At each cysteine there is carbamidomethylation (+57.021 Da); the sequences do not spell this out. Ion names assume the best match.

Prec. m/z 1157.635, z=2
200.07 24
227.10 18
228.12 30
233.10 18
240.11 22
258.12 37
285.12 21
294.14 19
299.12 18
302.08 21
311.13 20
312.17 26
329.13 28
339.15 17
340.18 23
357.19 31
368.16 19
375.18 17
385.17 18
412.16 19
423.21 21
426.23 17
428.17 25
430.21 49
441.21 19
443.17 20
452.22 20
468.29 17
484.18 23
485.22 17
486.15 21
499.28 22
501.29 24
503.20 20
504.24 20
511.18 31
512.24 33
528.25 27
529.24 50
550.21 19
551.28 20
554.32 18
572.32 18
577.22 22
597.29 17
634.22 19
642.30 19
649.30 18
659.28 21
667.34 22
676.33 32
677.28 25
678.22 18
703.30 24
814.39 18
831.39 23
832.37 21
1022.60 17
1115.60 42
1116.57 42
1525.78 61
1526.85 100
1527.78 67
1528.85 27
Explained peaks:
| m/z | ion |
|---|---|
| 285.12 | b3-NH3+ |
| 302.08 | b3+ |
| 357.19 | y3-NH3+ |
| 412.16 | b4-H2O+ |
| 430.21 | b4+ |
| 486.15 | y4-NH3+ |
| 501.29 | a5+ |
| 503.20 | y4+ |
| 511.18 | b5-H2O+ |
| 512.24 | b5-NH3+ |
| 529.24 | b5+ |
| 659.28 | b6-NH3+ |
| 676.33 | b6+ |
| 703.30 | y6+ |
| 814.39 | y7-NH3+ |
| 831.39 | y7+ |
| 1115.60 | y11+ |
| 1525.78 | y15+ |
Match: TAEQVFIPLTVGGGIQSLENIK
Est. probability: 0.90
Modifications: none
Molecular formula: C104H172N26O33
Monoisotopic mass: 2313.2580 Da
Share of listed intensity explained: 33%
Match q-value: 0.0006
Observed mass: 2313.255 Da
Order not shown by the fragments: T1-E3, P8-V11, G12-I15, S17-L18, E19-K22

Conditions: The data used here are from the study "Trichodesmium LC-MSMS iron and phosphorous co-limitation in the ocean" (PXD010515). The sample was sourced from Trichodesmium erythraeum IMS101. Enzyme used for proteolysis: trypsin. The experiment used Orbitrap Fusion as its mass spectrometer. Expect fragment mass errors of up to 0.5 m/z.